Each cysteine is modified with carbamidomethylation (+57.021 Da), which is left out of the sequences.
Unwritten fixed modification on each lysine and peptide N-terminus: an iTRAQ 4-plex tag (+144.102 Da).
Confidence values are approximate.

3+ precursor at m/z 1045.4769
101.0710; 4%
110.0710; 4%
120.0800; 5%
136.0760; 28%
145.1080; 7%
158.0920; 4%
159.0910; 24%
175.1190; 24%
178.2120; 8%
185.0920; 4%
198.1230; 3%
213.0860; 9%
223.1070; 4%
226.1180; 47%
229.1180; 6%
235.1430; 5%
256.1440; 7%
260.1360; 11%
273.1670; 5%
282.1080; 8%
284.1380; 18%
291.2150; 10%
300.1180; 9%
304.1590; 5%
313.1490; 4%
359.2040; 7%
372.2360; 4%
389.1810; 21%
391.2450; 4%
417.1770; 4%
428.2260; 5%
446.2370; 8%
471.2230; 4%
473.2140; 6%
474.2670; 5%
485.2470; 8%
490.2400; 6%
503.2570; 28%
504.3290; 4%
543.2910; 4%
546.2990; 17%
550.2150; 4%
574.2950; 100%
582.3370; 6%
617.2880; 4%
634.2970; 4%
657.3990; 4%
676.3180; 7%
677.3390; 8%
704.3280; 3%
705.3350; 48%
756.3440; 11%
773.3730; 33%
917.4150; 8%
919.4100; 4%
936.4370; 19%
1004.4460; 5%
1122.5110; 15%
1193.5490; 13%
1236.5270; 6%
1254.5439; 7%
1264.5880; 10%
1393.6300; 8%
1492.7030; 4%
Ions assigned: 175.1190 y1+ +R; 304.1590 y2+ +E; 490.2400 y3+ +W; 676.3180 y4+ +W; 773.3730 y5+ +P; 936.4370 y6+ +Y; 1122.5110 y7+ +W; 1193.5490 y8+ +A; 1264.5880 y9+ +A; 1393.6300 y10+ +E; 1492.7030 y11+ +V; 260.1360 b1+ +D; 359.2040 b2+ +V; 446.2370 b3+ +S; 503.2570 b4+ +G; 574.2950 b5+ +A; 705.3350 b6+ +M; 917.4150 b8+ +PD; 1004.4460 b9+ +S; 1254.5439 b11+ +YS; 158.0920 y1-NH3+; 473.2140 y3-NH3+; 756.3440 y5-NH3+; 919.4100 y6-NH3+; 428.2260 b3-H2O+; 485.2470 b4-H2O+; 1236.5270 b11-H2O+; 546.2990 a5+; 677.3390 a6+; 185.0920 SP internal; 198.1230 PQ-CO internal; 213.0860 PD internal; 226.1180 PQ internal; 229.1180 VE internal; 256.1440 PW-CO internal; 282.1080 PDS-H2O internal; 284.1380 PW internal; 300.1180 PDS internal; 313.1490 SPQ internal; 389.1810 PQY internal; 550.2150 PDSYS internal; 617.2880 PQYVE internal; 101.0710 imm. Q; 136.0760 imm. Y; 159.0910 imm. W; 145.1080 tag ion
Suggested sequence: DVSGAMPDSYSPQYVEAAWYPWWER
Probability: 99%
Mods: only the fixed ones | Elemental formula: C143[13C]3H196N33[15N]O42S | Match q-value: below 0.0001 | Protein match: Valine--tRNA ligase (Vars1, Q9Z1Q9) | Position in protein: 290-314 | Taxon: Mus musculus

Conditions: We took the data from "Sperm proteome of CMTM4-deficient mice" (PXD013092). The sample comes from Mus musculus. Sample conditions: material: sperm; itraq mix: Cmtm4 knockout and wild type. Proteolytic enzyme: trypsin. For these measurements the instrument was Q Exactive.